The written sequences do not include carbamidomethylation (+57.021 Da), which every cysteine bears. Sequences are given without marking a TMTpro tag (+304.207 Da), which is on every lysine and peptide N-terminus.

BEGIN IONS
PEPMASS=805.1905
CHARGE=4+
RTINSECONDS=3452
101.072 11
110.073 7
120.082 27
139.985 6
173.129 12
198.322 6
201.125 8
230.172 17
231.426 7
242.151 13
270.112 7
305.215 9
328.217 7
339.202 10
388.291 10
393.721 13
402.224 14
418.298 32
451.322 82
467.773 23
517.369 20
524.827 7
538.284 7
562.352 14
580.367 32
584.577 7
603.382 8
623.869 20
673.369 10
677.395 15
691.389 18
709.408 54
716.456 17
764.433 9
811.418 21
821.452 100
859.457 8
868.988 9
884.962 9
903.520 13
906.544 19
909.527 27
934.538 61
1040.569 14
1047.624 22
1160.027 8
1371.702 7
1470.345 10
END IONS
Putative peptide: IVCSGLLQASSSNLISGSVMSIEEK (99%)
Mods: only the fixed ones; Error: +3.0 ppm; Share of listed intensity explained: 62%; Backbone bonds with an ion: 12 of 24; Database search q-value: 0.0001; From protein: Prenylcysteine oxidase 1 (Pcyox1, Q9CQF9); Location: 256-280; Protein's organism: Mus musculus
Identified fragments: b_5 at 821.452, y_1 at 451.322, b_6 at 934.538, y_3 at 709.408, b_1 at 418.298, y_2 at 580.367, y_5 at 909.527, b_7 at 1047.624, b_2 at 517.369, a_6 at 906.544, b_3 at 677.395, y_6 at 1040.569, y_2-H2O at 562.352, int(LQ) at 242.151, int(IS-CO) at 173.129, imm(Q) at 101.072, tag ion at 305.215, b_4 at 764.433, int(IS) at 201.125

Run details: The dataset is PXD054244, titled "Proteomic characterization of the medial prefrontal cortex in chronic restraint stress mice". Organism(s): Mus musculus. The sample: material: medial prefrontal cortex. Digestion protease: trypsin. Spectra were acquired on Orbitrap Fusion Lumos.